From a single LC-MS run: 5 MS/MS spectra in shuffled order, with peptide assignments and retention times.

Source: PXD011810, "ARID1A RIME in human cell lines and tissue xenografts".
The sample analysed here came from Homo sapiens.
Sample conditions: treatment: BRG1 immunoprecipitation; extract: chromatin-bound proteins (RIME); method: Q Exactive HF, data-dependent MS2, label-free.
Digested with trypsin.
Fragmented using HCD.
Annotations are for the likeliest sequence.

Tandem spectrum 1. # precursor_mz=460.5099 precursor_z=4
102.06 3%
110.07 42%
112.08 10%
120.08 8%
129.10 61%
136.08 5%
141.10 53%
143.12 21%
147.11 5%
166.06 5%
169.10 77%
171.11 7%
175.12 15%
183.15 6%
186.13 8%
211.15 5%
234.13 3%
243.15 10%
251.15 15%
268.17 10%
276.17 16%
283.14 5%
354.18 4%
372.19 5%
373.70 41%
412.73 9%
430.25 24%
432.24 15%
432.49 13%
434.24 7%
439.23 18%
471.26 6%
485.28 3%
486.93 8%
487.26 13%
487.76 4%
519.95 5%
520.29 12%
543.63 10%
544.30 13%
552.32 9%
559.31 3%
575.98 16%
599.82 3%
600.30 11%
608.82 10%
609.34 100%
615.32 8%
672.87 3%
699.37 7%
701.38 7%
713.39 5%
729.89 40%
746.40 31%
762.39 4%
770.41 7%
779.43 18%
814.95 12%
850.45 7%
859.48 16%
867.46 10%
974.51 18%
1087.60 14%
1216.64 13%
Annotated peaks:
m/z 102.06: imm(E)
m/z 110.07: imm(H)
m/z 136.08: imm(Y)
m/z 141.10: int(PA-CO)
m/z 143.12: int(AV-CO)
m/z 169.10: int(PA)
m/z 171.11: int(AV)
m/z 175.12: y1
m/z 183.15: a2
m/z 186.13: int(GK)
m/z 211.15: b2
m/z 243.15: int(GGK)
m/z 251.15: int(LH)
m/z 268.17: int(PAV)
m/z 276.17: y2
m/z 372.19: int(GGKE)
m/z 373.70: y6++
m/z 430.25: y7++
m/z 432.24: y16++++
m/z 432.49: y16++++ M+1
m/z 439.23: y3
m/z 486.93: y13+++
m/z 487.26: y13+++ M+1
m/z 487.76: y8++
m/z 519.95: y14+++
m/z 543.63: y15+++
m/z 544.30: y9++
m/z 552.32: y4
m/z 575.98: y16+++
m/z 599.82: y10-H2O++
m/z 600.30: y10-NH3++
m/z 608.82: y10++
m/z 609.34: y5
m/z 672.87: y11++
m/z 701.38: y12++
m/z 729.89: y13++
m/z 746.40: y6
m/z 779.43: y14++
m/z 814.95: y15++
m/z 859.48: y7
m/z 974.51: y8
m/z 1087.60: y9
m/z 1216.64: y10
Likeliest peptide: IPAVGGKELDLHGLYTR, 99%
Eluted at 41.3 min

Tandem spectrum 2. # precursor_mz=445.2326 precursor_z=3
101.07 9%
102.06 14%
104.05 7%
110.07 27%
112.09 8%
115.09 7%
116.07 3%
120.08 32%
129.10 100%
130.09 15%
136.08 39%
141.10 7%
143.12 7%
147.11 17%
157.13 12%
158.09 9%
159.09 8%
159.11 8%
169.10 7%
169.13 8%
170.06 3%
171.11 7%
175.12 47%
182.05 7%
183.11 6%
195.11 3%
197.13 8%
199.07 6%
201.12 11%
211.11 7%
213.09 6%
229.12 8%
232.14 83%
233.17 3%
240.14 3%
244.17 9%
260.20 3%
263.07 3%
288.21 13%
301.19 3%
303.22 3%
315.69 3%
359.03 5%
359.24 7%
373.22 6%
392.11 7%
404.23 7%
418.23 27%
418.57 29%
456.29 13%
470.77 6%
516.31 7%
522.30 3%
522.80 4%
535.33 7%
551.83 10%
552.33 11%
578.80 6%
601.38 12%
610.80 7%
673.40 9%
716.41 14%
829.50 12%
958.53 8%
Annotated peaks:
m/z 101.07: imm(Q)
m/z 102.06: imm(E)
m/z 104.05: imm(M)
m/z 112.09: imm(R-NH3)
m/z 158.09: y1-NH3
m/z 175.12: y1
m/z 201.12: a2
m/z 211.11: b2-H2O
m/z 229.12: b2
m/z 288.21: y2
m/z 301.19: y5++
m/z 392.11: int(DM[Oxidation]E)
m/z 470.77: y8-H2O++
m/z 578.80: y10-CH4SO++
m/z 601.38: y5
m/z 610.80: y10++
m/z 716.41: y6
m/z 829.50: y7
m/z 958.53: y8
Likeliest peptide: LDM[Oxidation]EIDGQKLR, 99%
Eluted at 24.4 min

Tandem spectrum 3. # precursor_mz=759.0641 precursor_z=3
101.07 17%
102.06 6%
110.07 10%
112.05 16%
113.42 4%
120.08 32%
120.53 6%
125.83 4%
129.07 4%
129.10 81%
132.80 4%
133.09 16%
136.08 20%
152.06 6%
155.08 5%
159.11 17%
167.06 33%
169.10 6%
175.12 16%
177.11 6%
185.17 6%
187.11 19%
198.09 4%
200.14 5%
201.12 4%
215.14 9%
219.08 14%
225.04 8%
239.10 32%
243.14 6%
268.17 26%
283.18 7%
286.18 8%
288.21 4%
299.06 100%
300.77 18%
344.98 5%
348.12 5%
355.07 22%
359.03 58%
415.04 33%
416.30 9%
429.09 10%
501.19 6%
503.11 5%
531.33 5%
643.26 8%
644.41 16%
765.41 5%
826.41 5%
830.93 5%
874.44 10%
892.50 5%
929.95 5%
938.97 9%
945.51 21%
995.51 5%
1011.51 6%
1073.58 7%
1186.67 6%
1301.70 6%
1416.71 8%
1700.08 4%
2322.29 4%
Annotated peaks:
m/z 101.07: imm(Q)
m/z 102.06: imm(E)
m/z 159.11: a2
m/z 169.10: b2-H2O
m/z 175.12: y1
m/z 187.11: b2
m/z 200.14: y3-NH3++
m/z 268.17: b3-H2O
m/z 286.18: b3
m/z 288.21: y2
m/z 348.12: int(ESM)
m/z 416.30: y3
m/z 531.33: y4
m/z 644.41: y5
m/z 765.41: y12++
m/z 830.93: y13++
m/z 874.44: y14++
m/z 929.95: y15-H2O++
m/z 938.97: y15++
m/z 945.51: y7
m/z 995.51: y16++
m/z 1073.58: y8
m/z 1186.67: y9
m/z 1301.70: y10
m/z 1416.71: y11
Likeliest peptide: VSVLESMIDDLQWDIDKIR, 99%
Eluted at 85.7 min

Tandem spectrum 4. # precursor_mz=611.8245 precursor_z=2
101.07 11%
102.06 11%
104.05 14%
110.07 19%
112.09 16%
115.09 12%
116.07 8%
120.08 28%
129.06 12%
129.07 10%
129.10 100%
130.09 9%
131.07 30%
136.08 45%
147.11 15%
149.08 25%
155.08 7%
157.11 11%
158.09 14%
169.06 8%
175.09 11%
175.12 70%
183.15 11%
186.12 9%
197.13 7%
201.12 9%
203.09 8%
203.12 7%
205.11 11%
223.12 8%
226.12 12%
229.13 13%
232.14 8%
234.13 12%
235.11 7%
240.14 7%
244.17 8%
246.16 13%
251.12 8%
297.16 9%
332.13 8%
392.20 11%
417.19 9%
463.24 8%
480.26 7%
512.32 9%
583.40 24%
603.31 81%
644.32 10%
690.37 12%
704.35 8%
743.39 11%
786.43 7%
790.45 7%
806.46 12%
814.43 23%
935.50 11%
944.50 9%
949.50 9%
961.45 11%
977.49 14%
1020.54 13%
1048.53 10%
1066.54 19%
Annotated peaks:
m/z 102.06: imm(E)
m/z 104.05: imm(M)
m/z 112.09: imm(R-NH3)
m/z 136.08: imm(Y)
m/z 157.11: y1-H2O
m/z 158.09: y1-NH3
m/z 175.12: y1
m/z 229.13: y2-NH3
m/z 246.16: y2
m/z 392.20: y3-NH3
m/z 417.19: b3
m/z 463.24: y4-NH3
m/z 480.26: y4
m/z 603.31: parent-NH3++
m/z 644.32: b5
m/z 743.39: b6
m/z 786.43: a7
m/z 806.46: y7
m/z 814.43: b7
m/z 935.50: y8
m/z 949.50: a8
m/z 977.49: b8
m/z 1020.54: a9
m/z 1048.53: b9
m/z 1066.54: y9
Likeliest peptide: RMENLVAYAR, 99%
Eluted at 27.6 min

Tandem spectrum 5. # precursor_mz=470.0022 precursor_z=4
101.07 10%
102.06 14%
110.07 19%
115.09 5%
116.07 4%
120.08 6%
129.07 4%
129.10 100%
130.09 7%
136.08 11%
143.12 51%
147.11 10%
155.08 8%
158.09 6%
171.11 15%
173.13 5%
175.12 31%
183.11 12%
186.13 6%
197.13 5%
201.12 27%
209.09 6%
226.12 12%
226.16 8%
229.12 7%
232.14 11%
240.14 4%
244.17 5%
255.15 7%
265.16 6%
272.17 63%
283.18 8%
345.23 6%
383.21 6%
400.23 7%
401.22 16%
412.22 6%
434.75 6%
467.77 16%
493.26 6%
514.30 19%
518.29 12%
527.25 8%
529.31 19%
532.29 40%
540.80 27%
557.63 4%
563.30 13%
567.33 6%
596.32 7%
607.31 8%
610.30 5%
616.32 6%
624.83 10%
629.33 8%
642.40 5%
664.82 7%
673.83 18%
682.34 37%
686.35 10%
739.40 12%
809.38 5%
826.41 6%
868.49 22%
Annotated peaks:
m/z 101.07: imm(Q)
m/z 102.06: imm(E)
m/z 155.08: b2
m/z 158.09: y1-NH3
m/z 175.12: y1
m/z 255.15: y2-NH3
m/z 272.17: y2
m/z 383.21: y3-H2O
m/z 401.22: y3
m/z 467.77: b9++
m/z 514.30: y4
m/z 532.29: b10++
m/z 567.33: int(PIREA)
m/z 596.32: b11++
m/z 616.32: b12-NH3++
m/z 624.83: b12++
m/z 629.33: y5
m/z 673.83: b13-NH3++
m/z 682.34: b13++
m/z 686.35: y6
Likeliest peptide: GPRPIREAGEQGDIEPR, 90%
Eluted at 19.1 min